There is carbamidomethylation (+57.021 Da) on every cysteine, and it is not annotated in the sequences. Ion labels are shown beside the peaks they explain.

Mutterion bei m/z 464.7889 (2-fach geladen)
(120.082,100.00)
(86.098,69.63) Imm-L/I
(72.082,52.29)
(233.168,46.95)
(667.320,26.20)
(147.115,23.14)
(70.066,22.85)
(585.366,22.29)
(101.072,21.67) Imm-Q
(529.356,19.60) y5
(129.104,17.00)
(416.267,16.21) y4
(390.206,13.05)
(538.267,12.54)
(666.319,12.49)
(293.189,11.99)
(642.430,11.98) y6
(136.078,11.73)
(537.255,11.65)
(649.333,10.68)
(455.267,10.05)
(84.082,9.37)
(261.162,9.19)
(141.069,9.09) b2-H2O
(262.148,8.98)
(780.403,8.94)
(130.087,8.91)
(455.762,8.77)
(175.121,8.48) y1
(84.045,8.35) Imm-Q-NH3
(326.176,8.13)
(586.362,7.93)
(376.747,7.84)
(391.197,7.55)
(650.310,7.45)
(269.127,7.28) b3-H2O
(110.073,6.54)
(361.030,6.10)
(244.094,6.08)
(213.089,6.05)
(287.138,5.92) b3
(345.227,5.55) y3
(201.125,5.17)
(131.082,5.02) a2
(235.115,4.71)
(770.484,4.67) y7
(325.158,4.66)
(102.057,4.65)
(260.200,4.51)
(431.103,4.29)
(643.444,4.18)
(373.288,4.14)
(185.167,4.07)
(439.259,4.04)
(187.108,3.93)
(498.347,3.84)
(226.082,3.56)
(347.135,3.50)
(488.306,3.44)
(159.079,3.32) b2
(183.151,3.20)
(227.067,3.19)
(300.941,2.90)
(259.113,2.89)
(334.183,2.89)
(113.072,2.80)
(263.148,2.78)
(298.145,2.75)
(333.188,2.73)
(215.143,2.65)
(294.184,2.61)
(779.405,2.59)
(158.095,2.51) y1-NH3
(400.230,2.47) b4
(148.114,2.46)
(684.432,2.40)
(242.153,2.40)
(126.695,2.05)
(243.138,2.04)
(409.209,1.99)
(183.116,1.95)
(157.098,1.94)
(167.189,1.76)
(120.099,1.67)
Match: GTQLLAGLR (85%)
Mods: none; Explained intensity: 24%; Bond coverage: 6 of 8; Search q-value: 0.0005; Source protein: Integrin alpha-V (ITGAV, P06756); Protein positions: 720-728; Cleavage: one end was not made by the enzyme; Stretches of unproven order: G1-T2, G7-L8

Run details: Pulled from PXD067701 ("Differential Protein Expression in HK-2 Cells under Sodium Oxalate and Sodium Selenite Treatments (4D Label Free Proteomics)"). The sample derives from Homo sapiens. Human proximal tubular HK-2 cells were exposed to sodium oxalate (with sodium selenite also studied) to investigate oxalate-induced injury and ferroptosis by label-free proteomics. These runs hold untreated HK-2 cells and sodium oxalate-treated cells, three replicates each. The sample: strain: HK-2; material: cells. Proteolysis was carried out with trypsin. Peptides were fragmented with HCD and the spectra were recorded on Q Exactive.